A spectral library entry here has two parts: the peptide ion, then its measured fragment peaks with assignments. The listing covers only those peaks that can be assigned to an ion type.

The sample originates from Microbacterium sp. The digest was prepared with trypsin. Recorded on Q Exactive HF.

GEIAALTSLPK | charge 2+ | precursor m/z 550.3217
[84.045]=2.1 "Imm-E-H2O"|[84.081]=8.1 "Imm-K-NH3"|[86.097]=100.0 "Imm-L/I"|[101.108]=1.3 "Imm-K"|[102.055]=3.6 "Imm-E"|[115.087]=4.9 "internal AA-CO"|[129.102]=10.1 "y1-H2O"|[143.082]=1.3 "internal AA"|[147.113]=7.3 "y1"|[157.134]=9.4 "internal IA-CO"
[159.076]=14.6 "a2"|[183.149]=25.9 "internal LP-CO"|[185.129]=8.7 "internal IA"|[187.071]=25.8 "b2"|[211.144]=7.5 "internal LP"|[226.155]=4.7 "y2-H2O"|[244.166]=30.0 "y2"|[256.166]=3.9 "internal IAA"|[272.162]=1.8 "a3"|[300.156]=15.0 "b3"
[343.196]=1.6 "a4"|[357.252]=3.9 "y3"|[371.191]=2.1 "b4"|[545.328]=10.0 "y5"|[658.414]=8.4 "y6"|[729.448]=16.2 "y7"|[800.488]=19.1 "y8"|[913.573]=5.5 "y9"
Reliability: confident